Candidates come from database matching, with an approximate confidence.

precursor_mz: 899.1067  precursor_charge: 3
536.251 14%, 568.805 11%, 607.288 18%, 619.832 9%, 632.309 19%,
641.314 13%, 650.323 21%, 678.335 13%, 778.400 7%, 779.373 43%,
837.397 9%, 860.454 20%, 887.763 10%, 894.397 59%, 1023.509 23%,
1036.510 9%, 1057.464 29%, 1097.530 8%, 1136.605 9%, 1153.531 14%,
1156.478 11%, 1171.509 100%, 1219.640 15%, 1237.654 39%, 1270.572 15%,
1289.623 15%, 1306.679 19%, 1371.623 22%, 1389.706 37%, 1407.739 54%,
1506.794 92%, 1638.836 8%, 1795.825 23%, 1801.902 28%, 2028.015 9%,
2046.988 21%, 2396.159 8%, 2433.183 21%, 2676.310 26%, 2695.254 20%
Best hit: VYGAGTTPLYLTSTVNYDTAANTC[Propionamide]K
ID confidence: 70%
Alternatives: something else (prob. 30%)
Fragment ions: y4 at 536.251, y5 at 607.288, y6 at 678.335, y7 at 779.373, y8 at 894.397, y9 at 1057.464, y10 at 1171.509, y11 at 1270.572, y12 at 1371.623, y23 at 2433.183, b7 at 650.323, b9 at 860.454, b10 at 1023.509, b11 at 1136.605, b12 at 1237.654, b16 at 1638.836, b17 at 1801.902, y24-18^2+ at 1289.623, b7-18 at 632.309, b12-18 at 1219.640, b13-18 at 1306.679, b14-18 at 1407.739, b15-18 at 1506.794

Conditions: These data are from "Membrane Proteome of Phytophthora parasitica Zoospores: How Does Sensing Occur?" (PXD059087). This one is from Phytophthora nicotianae. Proteolysis: trypsin. Instrument | timsTOF Pro.